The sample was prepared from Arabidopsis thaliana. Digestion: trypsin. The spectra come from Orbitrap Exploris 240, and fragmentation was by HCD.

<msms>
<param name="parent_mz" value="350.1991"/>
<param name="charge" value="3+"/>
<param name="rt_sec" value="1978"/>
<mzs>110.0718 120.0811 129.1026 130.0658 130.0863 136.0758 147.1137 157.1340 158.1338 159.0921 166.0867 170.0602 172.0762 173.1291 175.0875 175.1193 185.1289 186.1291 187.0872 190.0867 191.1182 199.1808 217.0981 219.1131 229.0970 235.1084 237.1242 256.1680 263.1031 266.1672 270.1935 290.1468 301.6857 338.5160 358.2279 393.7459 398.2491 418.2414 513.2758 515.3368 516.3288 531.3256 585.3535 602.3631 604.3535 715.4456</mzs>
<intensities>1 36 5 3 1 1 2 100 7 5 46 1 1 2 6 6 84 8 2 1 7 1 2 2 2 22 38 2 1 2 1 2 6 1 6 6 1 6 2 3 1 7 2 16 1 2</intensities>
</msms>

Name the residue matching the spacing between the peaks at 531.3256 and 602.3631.
Spacing 71.0375 -> alanine (A), residue mass 71.0371.

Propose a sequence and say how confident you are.
DFALALKDR - 99%

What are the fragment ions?
- imm F, 120.0811
- y1, 175.1193
- a2, 235.1084
- int(ALA), 256.1680
- b2, 263.1031
- y4++, 266.1672
- y2, 290.1468
- y5++, 301.6857
- y6++, 358.2279
- y7++, 393.7459
- y3, 418.2414
- y4, 531.3256
- y5, 602.3631
- y6, 715.4456

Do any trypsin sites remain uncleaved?
It contains 1, located after K7.

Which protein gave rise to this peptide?
Oxygen-evolving enhancer protein 3-1, chloroplastic (PSBQ1, Q9XFT3), residues 104 to 112; the same sequence is also encoded elsewhere (other genes: 3).